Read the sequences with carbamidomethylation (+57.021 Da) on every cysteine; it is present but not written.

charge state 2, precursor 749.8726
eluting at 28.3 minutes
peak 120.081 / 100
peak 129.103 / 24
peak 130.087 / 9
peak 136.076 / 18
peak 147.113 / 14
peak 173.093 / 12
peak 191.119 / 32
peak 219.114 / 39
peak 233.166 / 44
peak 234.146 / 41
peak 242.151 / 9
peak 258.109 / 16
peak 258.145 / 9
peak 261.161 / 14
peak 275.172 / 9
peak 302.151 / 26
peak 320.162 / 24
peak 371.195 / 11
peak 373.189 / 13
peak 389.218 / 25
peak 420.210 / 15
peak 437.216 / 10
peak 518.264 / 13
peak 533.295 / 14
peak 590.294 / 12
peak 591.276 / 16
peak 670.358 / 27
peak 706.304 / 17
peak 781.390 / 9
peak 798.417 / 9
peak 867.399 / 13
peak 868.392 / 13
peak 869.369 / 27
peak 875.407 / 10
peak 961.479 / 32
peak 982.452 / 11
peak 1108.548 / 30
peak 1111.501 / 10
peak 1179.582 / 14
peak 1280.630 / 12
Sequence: FATAFYQHLADSK
Confidence: 0.99
Competing matches: nothing close
Share of listed intensity explained: 67%
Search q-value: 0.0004
Precursor neutral mass: 1497.731 Da
Assignments:
- 147.113: y1
- 234.146: y2
- 420.210: y4
- 533.295: y5
- 670.358: y6
- 798.417: y7
- 961.479: y8
- 1108.548: y9
- 1179.582: y10
- 590.294: y10++
- 1280.630: y11
- 219.114: b2
- 320.162: b3
- 129.103: y1-H2O
- 130.087: y1-NH3
- 781.390: y7-NH3
- 302.151: b3-H2O
- 373.189: b4-H2O
- 191.119: a2
- 173.093: int. AT
- 437.216: int. HLAD
- 120.081: immonium F
- 136.076: immonium Y

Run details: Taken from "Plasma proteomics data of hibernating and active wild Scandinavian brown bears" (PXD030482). Material from Ursus arctos arctos was analysed. Recorded for this sample: material: blood plasma (EDTA); extract: 50K MWCO filter permeate. Proteins were subjected to digestion with trypsin. Fragmentation by HCD; spectra measured on Q Exactive HF.